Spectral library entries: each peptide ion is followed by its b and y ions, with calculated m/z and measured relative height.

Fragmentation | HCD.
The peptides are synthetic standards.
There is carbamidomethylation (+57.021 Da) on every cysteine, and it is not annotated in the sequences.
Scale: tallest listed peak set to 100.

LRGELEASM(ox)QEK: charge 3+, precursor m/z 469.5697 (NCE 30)
* 147.1128   8.0 (y1+)
* 228.6319   7.0 (b4++)
* 270.1924   4.0 (b2+)
* 276.1554   6.0 (y2+)
* 285.1739   4.0 (b5++)
* 319.6443   15.0 (y5++)
* 327.2139   1.0 (b3+)
* 349.6952   5.0 (b6++)
* 355.1629   7.0 (y6++)
* 404.2140   11.0 (y3+)
* 456.2565   100.0 (b4+)
* 551.2494   22.0 (y4+)
* 569.3406   84.0 (b5+)
* 638.2814   64.0 (y5+)
* 698.3832   61.0 (b6+)
* 709.3185   66.0 (y6+)
* 769.4203   11.0 (b7+)
* 838.3611   8.0 (y7+)
* 856.4523   1.0 (b8+)

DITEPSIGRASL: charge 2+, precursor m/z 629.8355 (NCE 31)
* 219.1339   2.0 (y2+)
* 229.1183   23.0 (b2+)
* 330.1660   14.0 (b3+)
* 400.7349   35.0 (y8++)
* 446.2722   1.0 (y4+)
* 459.2086   3.0 (b4+)
* 503.2936   11.0 (y5+)
* 616.3777   4.0 (y6+)
* 703.4097   7.0 (y7+)
* 800.4625   100.0 (y8+)
* 929.5051   9.0 (y9+)
* 1030.5527   13.0 (y10+)

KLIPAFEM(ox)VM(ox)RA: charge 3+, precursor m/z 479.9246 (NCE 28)
* 226.6652   2.0 (b4++)
* 242.1863   6.0 (b2+)
* 246.1561   14.0 (y2+)
* 246.6336   7.0 (y4++)
* 320.1513   18.0 (y5++)
* 335.7180   2.0 (b6++)
* 355.2704   74.0 (b3+)
* 384.6726   9.0 (y6++)
* 393.1915   48.0 (y3+)
* 400.2393   4.0 (b7++)
* 452.3231   9.0 (b4+)
* 458.2068   17.0 (y7++)
* 473.7570   3.0 (b8++)
* 492.2599   63.0 (y4+)
* 523.3602   100.0 (b5+)
* 542.2517   75.0 (y9++)
* 598.7938   5.0 (y10++)
* 639.2953   57.0 (y5+)
* 670.4286   48.0 (b6+)
* 768.3379   29.0 (y6+)
* 799.4713   21.0 (b7+)
* 915.4063   7.0 (y7+)
* 946.5067   8.0 (b8+)
* 986.4434   3.0 (y8+)

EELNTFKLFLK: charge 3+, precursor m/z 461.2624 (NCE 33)
* 147.1128   86.0 (y1+)
* 259.0925   7.0 (b2+)
* 260.1969   41.0 (y2+)
* 260.6783   2.0 (y4++)
* 324.7258   8.0 (y5++)
* 398.2600   23.0 (y6++)
* 407.2653   44.0 (y3+)
* 448.7838   68.0 (y7++)
* 505.8053   100.0 (y8++)
* 520.3494   63.0 (y4+)
* 562.3474   59.0 (y9++)
* 626.8687   6.0 (y10++)
* 648.4443   56.0 (y5+)
* 795.5127   51.0 (y6+)
* 896.5604   30.0 (y7+)
* 1010.6033   11.0 (y8+)

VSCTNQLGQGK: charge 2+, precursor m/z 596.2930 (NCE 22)
* 187.1077   21.1 (b2+)
* 204.1343   26.3 (y2+)
* 332.1928   5.3 (y3+)
* 347.1384   5.3 (b3+)
* 389.2143   42.1 (y4+)
* 502.2984   21.1 (y5+)
* 503.2427   100.0 (y9++)
* 546.7587   63.1 (y10++)
* 630.3569   10.5 (y6+)
* 690.2875   5.3 (b6+)
* 744.3999   21.1 (y7+)
* 803.3716   10.5 (b7+)
* 845.4476   31.6 (y8+)
* 988.4517   10.5 (b9+)
* 1005.4782   21.1 (y9+)
* 1092.5103   10.5 (y10+)

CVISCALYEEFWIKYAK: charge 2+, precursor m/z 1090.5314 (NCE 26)
* 147.1128   11.0 (y1+)
* 218.1499   17.0 (y2+)
* 260.1064   100.0 (b2+)
* 373.1904   57.0 (b3+)
* 381.2133   52.0 (y3+)
* 460.2224   21.0 (b4+)
* 509.3082   56.0 (y4+)
* 620.2531   5.0 (b5+)
* 622.3923   25.0 (y5+)
* 691.2902   35.0 (b6+)
* 804.3743   37.0 (b7+)
* 808.4716   27.0 (y6+)
* 860.9238   14.0 (y13++)
* 904.4398   52.0 (y14++)
* 960.9819   81.0 (y15++)
* 967.4376   22.0 (b8+)
* 981.9601   6.0 (b15++)
* 1010.5161   10.0 (y16++)
* 1017.4786   4.0 (b16++)
* 1084.5826   29.0 (y8+)
* 1096.4802   11.0 (b9+)
* 1213.6252   49.0 (y9+)
* 1225.5228   14.0 (b10+)
* 1376.6885   73.0 (y10+)
* 1489.7726   35.0 (y11+)
* 1558.6705   6.0 (b12+)
* 1560.8097   21.0 (y12+)
* 1671.7545   4.0 (b13+)
* 1720.8403   11.0 (y13+)
* 1807.8723   16.0 (y14+)
* 1920.9564   5.0 (y15+)

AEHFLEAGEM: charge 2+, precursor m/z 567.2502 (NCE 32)
* 150.0583   100.0 (y1+)
* 201.0870   2.0 (b2+)
* 279.1009   4.0 (y2+)
* 336.1224   3.0 (y3+)
* 338.1459   46.0 (b3+)
* 407.1595   2.0 (y4+)
* 428.2034   2.0 (b8++)
* 467.2104   2.0 (y8++)
* 485.2143   49.0 (b4+)
* 598.2984   38.0 (b5+)
* 727.3409   43.0 (b6+)
* 798.3781   24.0 (b7+)
* 855.3995   37.0 (b8+)
* 984.4421   20.0 (b9+)

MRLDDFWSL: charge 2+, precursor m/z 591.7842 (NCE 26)
* 132.1019   26.0 (y1+)
* 219.1339   69.0 (y2+)
* 405.2133   6.0 (y3+)
* 482.7209   12.0 (b7++)
* 516.2599   5.0 (b4+)
* 526.2369   14.0 (b8++)
* 631.2868   14.0 (b5+)
* 778.3552   51.0 (b6+)
* 964.4346   100.0 (b7+)
* 1051.4666   33.0 (b8+)

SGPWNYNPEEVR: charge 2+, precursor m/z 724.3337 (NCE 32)
* 145.0608   2.0 (b2+)
* 175.1190   16.0 (y1+)
* 242.1135   19.0 (b3+)
* 274.1874   29.0 (y2+)
* 403.2299   14.0 (y3+)
* 428.1928   7.0 (b4+)
* 532.2725   4.0 (y4+)
* 542.2358   6.0 (b5+)
* 603.7805   1.0 (y9++)
* 629.3253   100.0 (y5+)
* 652.3069   23.0 (y10++)
* 680.8177   2.0 (y11++)
* 705.2991   5.0 (b6+)
* 743.3682   85.0 (y6+)
* 819.3420   1.0 (b7+)
* 906.4316   74.0 (y7+)
* 1020.4745   79.0 (y8+)
* 1206.5538   23.0 (y9+)
* 1303.6066   2.0 (y10+)

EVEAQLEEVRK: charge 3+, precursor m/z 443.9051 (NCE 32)
* 147.1128   7.0 (y1+)
* 201.6448   1.0 (y3++)
* 229.1183   9.0 (b2+)
* 266.1661   3.0 (y4++)
* 303.2139   17.0 (y2+)
* 330.6874   7.0 (y5++)
* 358.1609   1.0 (b3+)
* 387.2294   28.0 (y6++)
* 402.2823   34.0 (y3+)
* 429.1980   1.0 (b4+)
* 451.2587   15.0 (y7++)
* 486.7773   40.0 (y8++)
* 531.3250   58.0 (y4+)
* 551.2986   27.0 (y9++)
* 557.2566   1.0 (b5+)
* 600.8328   2.0 (y10++)
* 660.3675   100.0 (y5+)
* 670.3406   3.0 (b6+)
* 773.4516   91.0 (y6+)
* 901.5101   13.0 (y7+)
* 972.5472   3.0 (y8+)